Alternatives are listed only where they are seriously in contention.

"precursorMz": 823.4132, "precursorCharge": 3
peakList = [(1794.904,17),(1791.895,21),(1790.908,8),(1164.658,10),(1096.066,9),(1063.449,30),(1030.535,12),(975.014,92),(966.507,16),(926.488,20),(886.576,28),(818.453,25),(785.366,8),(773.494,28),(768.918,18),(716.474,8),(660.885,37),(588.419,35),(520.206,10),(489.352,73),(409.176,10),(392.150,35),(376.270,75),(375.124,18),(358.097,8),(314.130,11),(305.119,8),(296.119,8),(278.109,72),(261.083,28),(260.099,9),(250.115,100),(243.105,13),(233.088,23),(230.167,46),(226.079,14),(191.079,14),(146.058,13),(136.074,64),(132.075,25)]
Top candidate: NYNQPSEVTDRYDLGQVIK(tmt)
Match confidence: confident, 99%
Modifications: a TMT 6/10/11-plex tag on K19; Calculated mass: 2467.2546 Da; Residues the ladder does not order: N1-Y2, S6-E7, T9-D10, Y12-D13
Ion assignments: 136.074 immonium Y, 230.167 tag ion, 243.105 internal-NQ, 250.115 a2+, 260.099 b2-H2O+, 261.083 b2-NH3+, 278.109 b2+, 296.119 internal-PSE-H2O, 314.130 internal-PSE, 375.124 b3-NH3+, 376.270 y1+, 392.150 b3+, 489.352 y2+, 520.206 b4+, 588.419 y3+, 660.885 y9++, 716.474 y4+, 768.918 y11++, 773.494 y5+, 818.453 y12++, 886.576 y6+, 926.488 y14++, 966.507 y15-NH3++, 975.014 y15++, 1030.535 y16-NH3++, 1096.066 y17++, 1164.658 y8+

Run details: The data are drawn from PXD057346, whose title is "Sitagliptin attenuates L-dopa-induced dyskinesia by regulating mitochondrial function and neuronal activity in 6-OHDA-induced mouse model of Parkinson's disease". Biological source: Mus musculus. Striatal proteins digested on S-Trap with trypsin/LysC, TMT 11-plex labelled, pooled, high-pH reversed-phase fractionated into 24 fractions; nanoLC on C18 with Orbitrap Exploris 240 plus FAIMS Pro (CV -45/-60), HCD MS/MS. Sample conditions: run type: fraction series; material: striatum; mixed conditions: vehicle + L-dopa and sitagliptin + L-dopa; fraction: fraction 09. Proteins were cut into peptides with trypsin. How were the spectra acquired? On Orbitrap Exploris 240, using HCD.